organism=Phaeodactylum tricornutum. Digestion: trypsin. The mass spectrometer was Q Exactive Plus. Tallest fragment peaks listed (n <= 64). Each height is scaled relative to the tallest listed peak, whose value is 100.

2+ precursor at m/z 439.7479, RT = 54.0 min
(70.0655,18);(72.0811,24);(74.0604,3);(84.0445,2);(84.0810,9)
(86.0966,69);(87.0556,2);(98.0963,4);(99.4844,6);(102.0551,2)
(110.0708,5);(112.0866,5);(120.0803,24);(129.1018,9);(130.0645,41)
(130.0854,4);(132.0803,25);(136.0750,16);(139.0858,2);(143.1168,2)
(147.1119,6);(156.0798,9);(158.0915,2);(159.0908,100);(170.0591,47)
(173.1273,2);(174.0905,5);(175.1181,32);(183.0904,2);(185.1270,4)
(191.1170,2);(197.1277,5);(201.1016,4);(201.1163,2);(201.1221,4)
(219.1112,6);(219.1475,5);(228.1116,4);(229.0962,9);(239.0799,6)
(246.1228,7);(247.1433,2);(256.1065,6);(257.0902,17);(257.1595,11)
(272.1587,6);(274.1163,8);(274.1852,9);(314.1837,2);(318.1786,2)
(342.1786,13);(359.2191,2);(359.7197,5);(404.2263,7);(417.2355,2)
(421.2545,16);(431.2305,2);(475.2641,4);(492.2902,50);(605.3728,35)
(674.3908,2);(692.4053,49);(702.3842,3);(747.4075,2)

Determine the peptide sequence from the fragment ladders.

The 2+ precursor at m/z 439.7479 corresponds to a neutral mass of 877.481 Da.

y series, C-terminal end first, starting from the mass of water plus a proton (19.018):
y1 175.1181: +156.1003 = R
y2 274.1852: +99.0671 = V
y3 421.2545: +147.0693 = F
y4 492.2902: +71.0357 = A
y5 605.3728: +113.0826 = L/I
y6 692.4053: +87.0325 = S
Intact peptide (MH+) less the final y ion: 186.08 = W

Matched to WSIAFVR, 877.481 Da calc. These steps cannot tell L from I.

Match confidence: 99%
Peak annotations: 159.0908 imm(W), 86.0966 imm(L/I), 492.2902 y4+, 692.4053 y6+, 605.3728 y5+, 175.1181 y1+, 120.0803 imm(F), 72.0811 imm(V), 421.2545 y3+, 257.1595 y2-NH3+, 274.1852 y2+, 274.1163 b2+, 404.2263 y3-NH3+, 246.1228 a2+, 256.1065 b2-H2O+, 272.1587 internal SIA, 219.1112 internal AF, 219.1475 internal FV-CO, 112.0866 imm(R-NH3), 201.1221 internal SI, 475.2641 y4-NH3+, 185.1270 internal IA, 158.0915 y1-NH3+, 247.1433 internal FV, 431.2305 parent-NH3++, 173.1273 internal SI-CO, 191.1170 internal AF-CO, 674.3908 y6-H2O+, 318.1786 internal AFV